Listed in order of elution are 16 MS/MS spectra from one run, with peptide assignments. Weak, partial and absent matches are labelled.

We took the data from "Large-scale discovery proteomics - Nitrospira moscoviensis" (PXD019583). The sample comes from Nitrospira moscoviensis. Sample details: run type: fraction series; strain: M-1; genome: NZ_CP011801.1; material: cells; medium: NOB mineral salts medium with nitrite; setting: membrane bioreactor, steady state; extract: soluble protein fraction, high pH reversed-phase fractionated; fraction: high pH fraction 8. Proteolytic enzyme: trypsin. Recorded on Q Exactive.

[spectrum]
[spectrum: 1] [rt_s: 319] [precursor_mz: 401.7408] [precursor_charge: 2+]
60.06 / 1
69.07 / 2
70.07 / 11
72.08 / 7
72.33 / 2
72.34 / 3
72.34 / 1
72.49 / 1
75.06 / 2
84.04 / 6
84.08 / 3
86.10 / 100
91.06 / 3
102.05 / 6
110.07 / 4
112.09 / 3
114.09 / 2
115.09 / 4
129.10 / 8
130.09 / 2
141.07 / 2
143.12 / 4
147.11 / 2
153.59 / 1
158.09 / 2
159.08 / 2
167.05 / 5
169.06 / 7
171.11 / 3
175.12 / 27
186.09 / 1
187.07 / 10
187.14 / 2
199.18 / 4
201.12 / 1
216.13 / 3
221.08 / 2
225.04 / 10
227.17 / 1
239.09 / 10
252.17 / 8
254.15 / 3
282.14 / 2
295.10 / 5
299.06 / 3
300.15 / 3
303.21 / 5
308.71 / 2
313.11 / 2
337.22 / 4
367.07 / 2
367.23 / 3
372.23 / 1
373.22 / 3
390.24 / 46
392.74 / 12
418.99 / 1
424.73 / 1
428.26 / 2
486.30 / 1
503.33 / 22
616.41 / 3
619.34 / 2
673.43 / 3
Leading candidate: EGLISKR
ID confidence: 0.99
Error: -4.7 ppm; Explained intensity: 73%; Backbone bonds with an ion: 6 of 6; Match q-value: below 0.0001; From protein: Pyruvate, phosphate dikinase (ppdK, A0A0K2GF53); Order not shown by the fragments: none
Fragment ions: imm(E-H2O) = 84.04; imm(K-NH3) = 84.08; imm(L/I) = 86.10; a1 = 102.05; imm(R-NH3) = 112.09; GL-CO internal = 143.12; y1-NH3 = 158.09; a2 = 159.08; b2-H2O = 169.06; GL internal = 171.11; y1 = 175.12; b2 = 187.07; LI-CO internal = 199.18; IS internal = 201.12; SK internal = 216.13; LI internal = 227.17; y4(2+) = 252.17; b3-H2O = 282.14; b3 = 300.15; y2 = 303.21; y5(2+) = 308.71; y6(2+) = 337.22; y3-H2O = 372.23; y3-NH3 = 373.22; y3 = 390.24; precursor-H2O(2+) = 392.74; y4-NH3 = 486.30; y4 = 503.33; y5 = 616.41; y6 = 673.43

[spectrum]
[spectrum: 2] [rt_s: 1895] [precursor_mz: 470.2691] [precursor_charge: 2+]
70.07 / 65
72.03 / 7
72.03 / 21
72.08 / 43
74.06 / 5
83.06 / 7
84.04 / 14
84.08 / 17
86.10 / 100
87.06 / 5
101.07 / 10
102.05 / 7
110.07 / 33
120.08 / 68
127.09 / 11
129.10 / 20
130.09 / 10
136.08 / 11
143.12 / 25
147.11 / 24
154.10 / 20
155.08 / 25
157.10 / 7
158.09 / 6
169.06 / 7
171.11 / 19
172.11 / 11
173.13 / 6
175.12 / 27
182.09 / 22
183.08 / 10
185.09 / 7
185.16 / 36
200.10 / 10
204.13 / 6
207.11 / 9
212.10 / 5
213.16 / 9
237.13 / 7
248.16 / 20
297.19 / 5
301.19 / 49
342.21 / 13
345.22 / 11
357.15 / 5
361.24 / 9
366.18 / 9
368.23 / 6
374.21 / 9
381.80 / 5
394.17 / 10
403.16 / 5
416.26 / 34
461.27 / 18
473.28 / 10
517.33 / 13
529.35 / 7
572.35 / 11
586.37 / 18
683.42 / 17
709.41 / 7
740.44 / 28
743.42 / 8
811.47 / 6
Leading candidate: QAGPGLAGLR
ID confidence: 0.99
Error: -6.5 ppm; Explained intensity: 41%; Backbone bonds with an ion: 8 of 9; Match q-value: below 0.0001; From protein: Indoleamine 2,3-dioxygenase (NITMOv2_0702, A0A0K2G855); Order not shown by the fragments: G8-L9
Fragment ions: imm(P) = 70.07; imm(Q-NH3) = 84.04; imm(L/I) = 86.10; a1 = 101.07; y1-NH3 = 158.09; a2 = 172.11; y1 = 175.12; b2-H2O = 182.09; b2-NH3 = 183.08; b2 = 200.10; GPG internal = 212.10; y7(2+) = 342.21; y3 = 345.22; b5-NH3 = 394.17; y4 = 416.26; precursor-H2O(2+) = 461.27; y5 = 529.35; y6 = 586.37; y7 = 683.42; y8 = 740.44; y9 = 811.47

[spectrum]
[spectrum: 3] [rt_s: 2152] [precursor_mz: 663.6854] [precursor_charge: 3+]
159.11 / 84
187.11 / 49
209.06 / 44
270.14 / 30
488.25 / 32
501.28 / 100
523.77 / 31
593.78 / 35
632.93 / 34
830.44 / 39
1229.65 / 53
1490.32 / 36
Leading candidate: SVTVVHHGSAALSLEPGTAR
ID confidence: 0.90
Error: -4.8 ppm; Explained intensity: 74%; Backbone bonds with an ion: 6 of 19; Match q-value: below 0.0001; From protein: Putative Pytoene desaturase (NITMOv2_1425, A0A0K2GB88); Order not shown by the fragments: S1-V2, T3-H7, G8-A10, S13-E15, P16-R20
Fragment ions: a2 = 159.11; b2 = 187.11; b3-H2O = 270.14; b10(2+) = 488.25; y5 = 501.28; b11(2+) = 523.77; y8 = 830.44; y13 = 1229.65

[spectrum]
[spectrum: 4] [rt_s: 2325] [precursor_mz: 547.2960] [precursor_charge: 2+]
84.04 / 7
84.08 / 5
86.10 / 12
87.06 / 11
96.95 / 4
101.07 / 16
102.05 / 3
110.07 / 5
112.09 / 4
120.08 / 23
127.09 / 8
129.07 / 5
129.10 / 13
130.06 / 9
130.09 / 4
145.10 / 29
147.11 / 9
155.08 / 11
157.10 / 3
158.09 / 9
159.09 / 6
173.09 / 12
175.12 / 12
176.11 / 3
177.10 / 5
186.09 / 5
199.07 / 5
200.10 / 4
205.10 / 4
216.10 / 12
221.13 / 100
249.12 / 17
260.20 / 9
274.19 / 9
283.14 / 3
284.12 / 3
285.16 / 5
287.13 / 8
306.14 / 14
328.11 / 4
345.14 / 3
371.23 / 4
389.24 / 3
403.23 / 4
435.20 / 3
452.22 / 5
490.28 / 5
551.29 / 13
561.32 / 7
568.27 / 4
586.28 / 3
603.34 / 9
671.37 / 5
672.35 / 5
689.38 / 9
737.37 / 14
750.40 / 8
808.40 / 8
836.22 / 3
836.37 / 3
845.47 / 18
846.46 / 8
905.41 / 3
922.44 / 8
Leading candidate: TFGVQATEIK
ID confidence: 0.99
Error: -3.7 ppm; Explained intensity: 62%; Backbone bonds with an ion: 8 of 9; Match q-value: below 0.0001; From protein: Serine-glyoxylate transaminase (sgaA, A0A0K2GGS4); Order not shown by the fragments: T1-F2
Fragment ions: imm(E-H2O) = 84.04; imm(K-NH3) = 84.08; imm(L/I) = 86.10; imm(Q) = 101.07; imm(E) = 102.05; imm(F) = 120.08; y1-H2O = 129.10; y1-NH3 = 130.09; AT-CO internal = 145.10; y1 = 147.11; AT-H2O internal = 155.08; GV internal = 157.10; AT internal = 173.09; FG-CO internal = 177.10; QA internal = 200.10; FG internal = 205.10; a2 = 221.13; b2 = 249.12; y2 = 260.20; GVQ internal = 285.16; b3 = 306.14; y3-H2O = 371.23; y3 = 389.24; y4 = 490.28; y5 = 561.32; y6-H2O = 671.37; y6-NH3 = 672.35; y6 = 689.38; y8 = 845.47

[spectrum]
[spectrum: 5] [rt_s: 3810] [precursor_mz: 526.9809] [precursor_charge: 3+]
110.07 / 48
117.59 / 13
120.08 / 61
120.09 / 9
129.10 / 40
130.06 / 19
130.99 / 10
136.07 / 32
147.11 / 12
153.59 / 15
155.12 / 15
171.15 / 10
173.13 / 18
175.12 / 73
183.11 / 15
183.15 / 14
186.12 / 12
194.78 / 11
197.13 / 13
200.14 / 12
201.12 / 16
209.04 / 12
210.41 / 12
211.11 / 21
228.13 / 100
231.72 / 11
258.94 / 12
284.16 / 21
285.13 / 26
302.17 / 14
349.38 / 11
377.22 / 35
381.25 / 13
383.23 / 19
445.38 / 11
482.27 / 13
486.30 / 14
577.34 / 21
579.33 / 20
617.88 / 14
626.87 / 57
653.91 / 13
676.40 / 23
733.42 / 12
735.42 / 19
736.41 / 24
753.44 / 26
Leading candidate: LNVVSLTVPPLRDR
ID confidence: 0.90
Error: -2.8 ppm; Explained intensity: 55%; Backbone bonds with an ion: 6 of 13; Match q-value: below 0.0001; From protein: Acetoacetate metabolism regulatory protein AtoC (atoC, A0A0K2GID8); Order not shown by the fragments: S5-V8, P9-D13
Fragment ions: SL-CO internal = 173.13; y1 = 175.12; SL-H2O internal = 183.11; VP internal = 197.13; a2 = 200.14; SL internal = 201.12; b2-NH3 = 211.11; b2 = 228.13; SLT-H2O internal = 284.16; SLT internal = 302.17; y6(2+) = 377.22; PLRD internal = 482.27; y10(2+) = 577.34; PPLRD internal = 579.33; y11-H2O(2+) = 617.88; y11(2+) = 626.87; y12(2+) = 676.40; y13(2+) = 733.42; y6-H2O = 735.42; y6-NH3 = 736.41; y6 = 753.44

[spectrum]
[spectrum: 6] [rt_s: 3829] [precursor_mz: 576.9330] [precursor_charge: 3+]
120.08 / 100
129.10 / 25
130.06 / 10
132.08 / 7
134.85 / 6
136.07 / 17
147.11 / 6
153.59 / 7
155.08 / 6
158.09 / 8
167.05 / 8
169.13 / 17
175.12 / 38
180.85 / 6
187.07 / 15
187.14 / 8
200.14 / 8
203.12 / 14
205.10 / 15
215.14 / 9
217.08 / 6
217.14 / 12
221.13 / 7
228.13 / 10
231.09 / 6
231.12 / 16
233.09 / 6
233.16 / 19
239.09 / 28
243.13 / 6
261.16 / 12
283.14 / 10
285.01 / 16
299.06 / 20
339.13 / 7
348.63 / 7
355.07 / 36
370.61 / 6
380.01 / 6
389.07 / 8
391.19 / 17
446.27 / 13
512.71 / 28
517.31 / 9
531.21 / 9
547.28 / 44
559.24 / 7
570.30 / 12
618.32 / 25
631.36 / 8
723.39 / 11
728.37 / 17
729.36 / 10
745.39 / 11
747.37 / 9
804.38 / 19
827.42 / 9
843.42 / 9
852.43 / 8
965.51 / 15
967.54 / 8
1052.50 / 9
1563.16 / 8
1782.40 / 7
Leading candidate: IMTEMATFGEAGVSER
ID confidence: 0.90
Error: -5.0 ppm; Explained intensity: 32%; Backbone bonds with an ion: 7 of 15; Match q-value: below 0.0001; From protein: Nicotinate-nucleotide--dimethylbenzimidazole phosphoribosyltransferase (cobT, A0A0K2GCC8); Order not shown by the fragments: I1-A6, T7-F8, G12-V13, S14-E15
Fragment ions: imm(F) = 120.08; y1-NH3 = 158.09; y1 = 175.12; a2 = 217.14; AGV internal = 228.13; y3 = 391.19; y5 = 547.28; y6 = 618.32; y7 = 747.37; y8 = 804.38; y10 = 1052.50

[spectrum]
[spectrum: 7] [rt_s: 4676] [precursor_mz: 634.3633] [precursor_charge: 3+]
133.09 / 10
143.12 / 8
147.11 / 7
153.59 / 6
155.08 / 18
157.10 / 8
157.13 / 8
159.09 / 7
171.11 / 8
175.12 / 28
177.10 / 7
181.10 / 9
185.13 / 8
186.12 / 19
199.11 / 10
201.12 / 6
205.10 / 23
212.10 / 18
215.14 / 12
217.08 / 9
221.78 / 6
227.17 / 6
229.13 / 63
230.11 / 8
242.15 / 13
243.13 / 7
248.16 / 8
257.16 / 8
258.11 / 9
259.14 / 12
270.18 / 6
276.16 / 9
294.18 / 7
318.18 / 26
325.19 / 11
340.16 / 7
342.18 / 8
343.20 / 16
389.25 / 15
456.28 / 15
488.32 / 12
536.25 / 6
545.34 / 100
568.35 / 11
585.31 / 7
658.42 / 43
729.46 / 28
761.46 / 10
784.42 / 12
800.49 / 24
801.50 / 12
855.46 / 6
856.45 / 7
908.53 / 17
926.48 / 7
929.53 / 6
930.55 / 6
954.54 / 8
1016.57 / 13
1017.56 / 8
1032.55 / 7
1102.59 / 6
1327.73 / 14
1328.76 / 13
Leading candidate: FGIAGKPTLSEAALGVLTR
ID confidence: 0.99
Error: -5.3 ppm; Explained intensity: 57%; Backbone bonds with an ion: 13 of 18; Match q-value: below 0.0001; From protein: Sigma-54 dependent transcriptional regulator (NITMOv2_2895, A0A0K2GEB8); Order not shown by the fragments: F1-G2, A4-K6, P7-L9
Fragment ions: GI-CO internal = 143.12; GV internal = 157.10; IA-CO internal = 157.13; GI internal = 171.11; y1 = 175.12; a2 = 177.10; PT-H2O internal = 181.10; IA internal = 185.13; y3-H2O(2+) = 186.12; PT internal = 199.11; LS internal = 201.12; b2 = 205.10; TL internal = 215.14; SE internal = 217.08; GIA internal = 242.15; AGK internal = 257.16; y2-NH3 = 259.14; LGV internal = 270.18; y2 = 276.16; b3 = 318.18; y3 = 389.25; y4 = 488.32; y5 = 545.34; y6 = 658.42; y7 = 729.46; y8 = 800.49; y9 = 929.53; b10-H2O = 954.54; y10 = 1016.57; y13 = 1327.73

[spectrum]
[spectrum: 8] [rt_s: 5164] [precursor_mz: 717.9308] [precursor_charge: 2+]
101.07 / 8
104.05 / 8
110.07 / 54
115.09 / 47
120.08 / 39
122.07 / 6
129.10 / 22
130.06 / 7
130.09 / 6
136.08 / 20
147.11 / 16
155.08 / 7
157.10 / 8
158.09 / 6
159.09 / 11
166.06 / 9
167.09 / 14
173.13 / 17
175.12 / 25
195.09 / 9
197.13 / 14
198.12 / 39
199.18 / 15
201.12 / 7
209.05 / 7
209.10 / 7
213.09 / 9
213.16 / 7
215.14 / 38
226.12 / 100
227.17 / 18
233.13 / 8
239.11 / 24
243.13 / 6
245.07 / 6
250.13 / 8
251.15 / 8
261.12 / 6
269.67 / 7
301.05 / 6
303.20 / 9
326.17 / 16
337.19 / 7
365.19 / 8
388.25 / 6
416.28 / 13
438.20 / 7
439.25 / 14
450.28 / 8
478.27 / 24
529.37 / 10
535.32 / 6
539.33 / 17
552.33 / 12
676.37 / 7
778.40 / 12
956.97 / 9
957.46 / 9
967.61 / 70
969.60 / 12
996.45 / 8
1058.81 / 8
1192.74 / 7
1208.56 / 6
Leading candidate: ELPQPDLIILGVK
ID confidence: 0.99
Error: -1.6 ppm; Explained intensity: 22%; Backbone bonds with an ion: 6 of 12; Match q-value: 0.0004; From protein: 2-dehydropantoate 2-reductase (NITMOv2_2466, A0A0K2GDD7); Order not shown by the fragments: E1-L2, P3-Q4, P5-I8, G11-V12
Fragment ions: imm(Q) = 101.07; y1-H2O = 129.10; y1-NH3 = 130.09; y1 = 147.11; a2 = 215.14; b2 = 243.13; y3 = 303.20; y4 = 416.28; y5 = 529.37; y10-H2O(2+) = 539.33; y9 = 967.61

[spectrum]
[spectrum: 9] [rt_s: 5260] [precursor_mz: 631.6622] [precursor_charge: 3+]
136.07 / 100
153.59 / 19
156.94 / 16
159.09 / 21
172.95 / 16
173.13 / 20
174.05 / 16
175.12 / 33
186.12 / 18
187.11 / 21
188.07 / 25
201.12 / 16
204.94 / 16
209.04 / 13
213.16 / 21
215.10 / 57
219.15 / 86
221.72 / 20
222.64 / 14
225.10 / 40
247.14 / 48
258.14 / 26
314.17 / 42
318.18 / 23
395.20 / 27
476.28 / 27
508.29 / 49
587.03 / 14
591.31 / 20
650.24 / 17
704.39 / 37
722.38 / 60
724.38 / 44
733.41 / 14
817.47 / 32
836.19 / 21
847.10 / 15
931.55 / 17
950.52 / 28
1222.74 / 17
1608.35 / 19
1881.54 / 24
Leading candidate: HSGLIVDYANVFTSLEK
ID confidence: 0.90
Error: -1.7 ppm; Explained intensity: 29%; Backbone bonds with an ion: 5 of 16; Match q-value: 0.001; From protein: Type I restriction enzyme endonuclease subunit (NITMOv2_1464, A0A0K2GA96); Order not shown by the fragments: H1-S2, G3-L4, V6-D7, Y8-V11, F12-K17
Fragment ions: imm(Y) = 136.07; b2 = 225.10; y2-H2O = 258.14; b4 = 395.20; b5 = 508.29; b7 = 722.38; y6 = 724.38

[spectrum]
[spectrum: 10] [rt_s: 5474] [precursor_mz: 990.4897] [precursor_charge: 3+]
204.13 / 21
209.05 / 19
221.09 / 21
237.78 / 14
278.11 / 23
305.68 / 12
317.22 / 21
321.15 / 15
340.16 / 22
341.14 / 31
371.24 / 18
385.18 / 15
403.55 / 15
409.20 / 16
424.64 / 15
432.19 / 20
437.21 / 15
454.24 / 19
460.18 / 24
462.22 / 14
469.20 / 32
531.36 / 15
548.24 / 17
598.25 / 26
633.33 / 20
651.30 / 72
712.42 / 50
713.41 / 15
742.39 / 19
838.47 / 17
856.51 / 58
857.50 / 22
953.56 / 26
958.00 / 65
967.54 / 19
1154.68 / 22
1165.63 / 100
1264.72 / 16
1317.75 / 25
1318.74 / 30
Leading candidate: TDPNEQEIQPPQNVDVPDQLPMLPVR
ID confidence: 0.60
Not ruled out: something else - 0.40
Fragment ions: PQN internal = 340.16; PNE internal = 341.14; y3 = 371.24; PPQN internal = 437.21; PNEQ internal = 469.20; PNEQE internal = 598.25; y6 = 712.42; y8 = 953.56; y17(2+) = 958.00; y10 = 1165.63; y11 = 1264.72
Further peaks fit a co-eluting peptide: YGGAQALYGIQPDLTILGK [z=2] - y2 = 204.13; b2 = 221.09; b3 = 278.11; y3 = 317.22; b6 = 548.24; y8 = 856.51; y11 = 1154.68; y12 = 1317.75

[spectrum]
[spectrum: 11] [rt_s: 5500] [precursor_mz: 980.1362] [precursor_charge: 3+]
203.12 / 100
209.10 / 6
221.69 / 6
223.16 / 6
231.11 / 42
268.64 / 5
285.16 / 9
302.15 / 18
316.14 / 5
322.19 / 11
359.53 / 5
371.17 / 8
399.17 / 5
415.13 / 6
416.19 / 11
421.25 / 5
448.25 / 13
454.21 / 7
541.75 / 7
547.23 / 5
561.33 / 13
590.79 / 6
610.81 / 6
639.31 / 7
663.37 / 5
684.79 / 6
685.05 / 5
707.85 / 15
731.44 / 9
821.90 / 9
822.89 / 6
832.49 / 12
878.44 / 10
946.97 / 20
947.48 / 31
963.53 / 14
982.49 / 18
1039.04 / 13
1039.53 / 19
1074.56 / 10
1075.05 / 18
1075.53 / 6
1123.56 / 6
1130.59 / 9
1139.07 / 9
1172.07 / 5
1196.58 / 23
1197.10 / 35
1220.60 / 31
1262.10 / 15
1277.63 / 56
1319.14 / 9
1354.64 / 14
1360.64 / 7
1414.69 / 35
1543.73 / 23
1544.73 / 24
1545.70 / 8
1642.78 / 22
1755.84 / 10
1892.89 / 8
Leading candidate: MVANMDEALAHIVEHGPC(+57.02)MTAVIATTR
ID confidence: 0.99
Error: -3.5 ppm; Explained intensity: 79%; Backbone bonds with an ion: 21 of 26; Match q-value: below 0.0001; From protein: Gamma-glutamyl phosphate reductase (proA, A0A0K2GAX5); Order not shown by the fragments: M1-V2, A21-V22, A24-R27
Fragment ions: a2 = 203.12; AH internal = 209.10; b2 = 231.11; VAN internal = 285.16; b3 = 302.15; y6-NH3(2+) = 322.19; b4-NH3 = 399.17; b4 = 416.19; AHIV internal = 421.25; y4 = 448.25; b5 = 547.23; y5 = 561.33; y11(2+) = 610.81; y12(2+) = 639.31; y13(2+) = 707.85; y7 = 731.44; y15(2+) = 821.90; b15-NH3(2+) = 822.89; y8 = 832.49; y16(2+) = 878.44; y17(2+) = 946.97; y17(2+)+i = 947.48; y9 = 963.53; y18(2+) = 982.49; y19(2+) = 1039.04; y20(2+) = 1074.56; y20(2+)+i = 1075.05; y10 = 1123.56; y21(2+) = 1139.07; y22(2+) = 1196.58; y11 = 1220.60; y23(2+) = 1262.10; y12 = 1277.63; y24(2+) = 1319.14; y25(2+) = 1354.64; y13 = 1414.69; y14 = 1543.73; y14+i = 1544.73; y15 = 1642.78

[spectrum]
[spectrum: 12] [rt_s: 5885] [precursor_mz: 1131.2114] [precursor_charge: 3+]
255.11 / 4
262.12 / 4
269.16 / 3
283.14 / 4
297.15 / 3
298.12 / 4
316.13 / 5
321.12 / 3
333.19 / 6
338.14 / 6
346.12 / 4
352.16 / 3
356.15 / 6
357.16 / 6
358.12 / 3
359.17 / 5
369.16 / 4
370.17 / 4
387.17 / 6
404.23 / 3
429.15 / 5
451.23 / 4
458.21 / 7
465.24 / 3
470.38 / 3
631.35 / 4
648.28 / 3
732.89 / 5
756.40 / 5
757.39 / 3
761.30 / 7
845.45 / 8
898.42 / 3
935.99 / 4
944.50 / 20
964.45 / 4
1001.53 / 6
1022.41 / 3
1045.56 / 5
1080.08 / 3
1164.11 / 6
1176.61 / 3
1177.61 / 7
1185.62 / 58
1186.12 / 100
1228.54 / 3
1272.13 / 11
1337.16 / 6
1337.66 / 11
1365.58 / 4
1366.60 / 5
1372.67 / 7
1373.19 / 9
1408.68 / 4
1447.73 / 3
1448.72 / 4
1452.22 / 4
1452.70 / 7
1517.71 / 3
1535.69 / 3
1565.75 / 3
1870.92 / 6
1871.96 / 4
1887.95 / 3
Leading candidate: GGFPMSAAMGDPNASIPTPQPVLTRPMFGSFGR
ID confidence: 0.90
Error: -5.5 ppm; Explained intensity: 60%; Backbone bonds with an ion: 10 of 32; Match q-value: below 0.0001; From protein: Urease subunit alpha (ureC, A0A0K2G9Q9); Order not shown by the fragments: G1-F3, M5-A7, M9-D11, P12-N13, A14-I16, P17-T18, P19-Q20, P21-R25, P26-R33
Fragment ions: b3 = 262.12; PNA internal = 283.14; PMS-H2O internal = 298.12; PMS internal = 316.13; b4 = 359.17; PNAS internal = 370.17; PMSA internal = 387.17; PMSAA internal = 458.21; b7 = 648.28; y13(2+) = 732.89; y15(2+) = 845.45; y8 = 898.42; y17-NH3(2+) = 935.99; y17(2+) = 944.50; b11 = 1022.41; y20(2+) = 1080.08; y22-H2O(2+) = 1176.61; y22(2+) = 1185.62; y22(2+)+i = 1186.12; y25(2+) = 1337.16; y25(2+)+i = 1337.66; y26(2+) = 1372.67; y13-NH3 = 1447.73; y30(2+) = 1565.75

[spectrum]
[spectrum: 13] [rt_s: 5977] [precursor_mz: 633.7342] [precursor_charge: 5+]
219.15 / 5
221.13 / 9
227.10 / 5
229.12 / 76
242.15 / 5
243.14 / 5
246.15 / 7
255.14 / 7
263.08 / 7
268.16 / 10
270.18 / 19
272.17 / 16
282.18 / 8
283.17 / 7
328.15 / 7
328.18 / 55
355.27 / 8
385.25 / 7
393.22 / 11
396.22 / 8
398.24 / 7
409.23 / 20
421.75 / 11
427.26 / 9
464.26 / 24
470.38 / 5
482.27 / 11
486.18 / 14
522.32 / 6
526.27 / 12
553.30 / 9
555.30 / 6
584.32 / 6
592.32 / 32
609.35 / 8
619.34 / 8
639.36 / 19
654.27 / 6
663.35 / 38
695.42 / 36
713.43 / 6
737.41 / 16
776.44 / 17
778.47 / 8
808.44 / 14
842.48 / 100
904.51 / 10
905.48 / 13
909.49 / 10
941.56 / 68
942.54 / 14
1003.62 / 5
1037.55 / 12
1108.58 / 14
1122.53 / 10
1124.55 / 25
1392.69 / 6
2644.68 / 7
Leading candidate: FAHGIIPESGDPAVPALEAAIAQTAQSLPHR
ID confidence: 0.90
Error: -2.2 ppm; Explained intensity: 25%; Backbone bonds with an ion: 11 of 30; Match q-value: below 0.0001; From protein: Methionine--tRNA ligase (metG, A0A0K2GGT8); Order not shown by the fragments: F1-I5, P7-D11, P12-I21, P29-R31
Fragment ions: PAV internal = 268.16; PAL internal = 282.18; y3 = 409.23; PESGD internal = 486.18; y4 = 522.32; b5 = 526.27; PALEAA internal = 553.30; y5-NH3 = 592.32; y5 = 609.35; b6 = 639.36; y6 = 737.41; y7 = 808.44; y8 = 909.49; y9 = 1037.55; y10 = 1108.58; b11 = 1124.55
Further peaks fit a co-eluting peptide: LGVIGAGPIGC(+57.02)ELAQAFAR [z=3] - y2 = 246.15; b3 = 270.18; y3 = 393.22; y4 = 464.26; y6 = 663.35; y7 = 776.44; y8 = 905.48; y10 = 1122.53

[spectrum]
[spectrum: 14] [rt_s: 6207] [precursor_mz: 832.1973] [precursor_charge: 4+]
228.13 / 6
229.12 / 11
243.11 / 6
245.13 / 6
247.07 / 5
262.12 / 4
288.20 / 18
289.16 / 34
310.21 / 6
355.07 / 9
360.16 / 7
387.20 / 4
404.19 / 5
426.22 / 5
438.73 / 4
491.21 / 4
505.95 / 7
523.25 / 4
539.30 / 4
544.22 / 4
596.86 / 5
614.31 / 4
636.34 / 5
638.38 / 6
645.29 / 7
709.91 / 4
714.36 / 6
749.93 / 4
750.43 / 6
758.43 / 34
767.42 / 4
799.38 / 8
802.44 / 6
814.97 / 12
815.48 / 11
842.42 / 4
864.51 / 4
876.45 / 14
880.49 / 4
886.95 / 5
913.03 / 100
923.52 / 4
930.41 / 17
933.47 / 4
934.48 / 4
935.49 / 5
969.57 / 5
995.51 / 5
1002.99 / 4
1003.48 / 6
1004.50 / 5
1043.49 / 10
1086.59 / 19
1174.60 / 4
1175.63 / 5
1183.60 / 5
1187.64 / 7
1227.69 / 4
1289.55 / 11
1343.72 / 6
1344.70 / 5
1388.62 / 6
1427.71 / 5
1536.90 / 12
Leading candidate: SGNKPEWMIMDVIPVLPPELRPLVPLDGGR
ID confidence: 0.99
Error: -3.8 ppm; Explained intensity: 57%; Backbone bonds with an ion: 15 of 29; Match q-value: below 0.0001; From protein: DNA-directed RNA polymerase subunit beta' (rpoC, A0A0K2G9J9); Order not shown by the fragments: S1-K4, P5-W7, M10-D11, P18-E19, L20-R21, P22-L26, G28-R30
Fragment ions: LD internal = 229.12; MD internal = 247.07; y3 = 289.16; VIP internal = 310.21; IMD internal = 360.16; b4 = 387.20; y4 = 404.19; y14(3+) = 505.95; PEWM internal = 544.22; y11(2+) = 596.86; b11(2+) = 645.29; y13(2+) = 709.91; y14-NH3(2+) = 749.93; y14-NH3(2+)+i = 750.43; y14(2+) = 758.43; b7 = 799.38; y15(2+) = 814.97; y16(2+) = 864.51; y17(2+) = 913.03; y9 = 923.52; b8 = 930.41; y18(2+) = 969.57; b9 = 1043.49; b11 = 1289.55; b12 = 1388.62

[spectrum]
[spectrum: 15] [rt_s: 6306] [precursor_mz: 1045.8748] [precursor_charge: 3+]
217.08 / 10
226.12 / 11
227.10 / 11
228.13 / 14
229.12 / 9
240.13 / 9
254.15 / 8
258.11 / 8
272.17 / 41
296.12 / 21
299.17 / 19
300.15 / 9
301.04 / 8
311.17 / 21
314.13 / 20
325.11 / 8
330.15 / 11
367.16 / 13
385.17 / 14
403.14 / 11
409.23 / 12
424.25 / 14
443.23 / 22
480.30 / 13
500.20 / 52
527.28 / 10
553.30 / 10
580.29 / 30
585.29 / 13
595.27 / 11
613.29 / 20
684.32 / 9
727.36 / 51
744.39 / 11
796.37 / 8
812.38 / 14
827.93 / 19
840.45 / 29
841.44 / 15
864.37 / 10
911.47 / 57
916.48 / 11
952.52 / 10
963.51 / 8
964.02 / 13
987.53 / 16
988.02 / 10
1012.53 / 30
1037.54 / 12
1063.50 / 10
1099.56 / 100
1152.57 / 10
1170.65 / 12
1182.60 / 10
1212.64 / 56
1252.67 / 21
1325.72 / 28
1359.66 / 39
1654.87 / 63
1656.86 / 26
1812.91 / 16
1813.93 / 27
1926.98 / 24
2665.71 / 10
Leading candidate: GLEPSEADIAQVLGTPTMLISTAIFGNHPR
ID confidence: 0.99
Error: -1.4 ppm; Explained intensity: 62%; Backbone bonds with an ion: 15 of 29; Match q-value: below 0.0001; From protein: Uncharacterized protein (NITMOv2_2526, A0A0K2GDL8); Order not shown by the fragments: G1-E3, P4-E6, D8-V12, G14-T15, P16-M18, T22-A23, G26-N27, P29-R30
Fragment ions: SE internal = 217.08; EP internal = 227.10; QV internal = 228.13; DI internal = 229.12; y2 = 272.17; EPS-H2O internal = 296.12; AQV internal = 299.17; b3 = 300.15; EPS internal = 314.13; PTM internal = 330.15; PSEA internal = 385.17; SEAD internal = 403.14; y3 = 409.23; PTML internal = 443.23; PSEAD internal = 500.20; y5 = 580.29; a6 = 585.29; b6-H2O = 595.27; b6 = 613.29; b7 = 684.32; y6 = 727.36; y15(2+) = 827.93; y7 = 840.45; y18(2+) = 963.51; y9 = 1012.53; y10 = 1099.56; y11 = 1212.64; y12 = 1325.72; y15 = 1654.87; y17 = 1812.91; y17+i = 1813.93

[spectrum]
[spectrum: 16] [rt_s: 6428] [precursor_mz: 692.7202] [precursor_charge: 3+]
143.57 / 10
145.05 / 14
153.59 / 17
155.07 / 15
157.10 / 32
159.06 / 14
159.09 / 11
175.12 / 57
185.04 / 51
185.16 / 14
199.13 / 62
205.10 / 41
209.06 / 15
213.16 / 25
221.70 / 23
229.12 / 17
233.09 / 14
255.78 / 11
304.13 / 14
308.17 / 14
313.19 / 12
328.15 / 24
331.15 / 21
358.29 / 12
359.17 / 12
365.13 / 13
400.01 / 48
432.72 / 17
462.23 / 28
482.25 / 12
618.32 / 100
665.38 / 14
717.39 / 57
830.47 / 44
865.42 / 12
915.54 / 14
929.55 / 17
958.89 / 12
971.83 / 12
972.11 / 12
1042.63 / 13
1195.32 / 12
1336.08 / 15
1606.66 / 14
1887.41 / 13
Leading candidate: TMAFTQALVALVLVGVATDR
ID confidence: 0.90
Error: -2.9 ppm; Explained intensity: 38%; Backbone bonds with an ion: 9 of 19; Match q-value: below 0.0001; From protein: Uncharacterized protein (NITMOv2_2498, A0A0K2GD89); Order not shown by the fragments: T1-M2, F4-A10, G15-V16, A17-D19
Fragment ions: y1 = 175.12; a2 = 205.10; b2 = 233.09; b3 = 304.13; QAL internal = 313.19; y4 = 462.23; y6 = 618.32; y7 = 717.39; y8 = 830.47; y9 = 929.55; y10 = 1042.63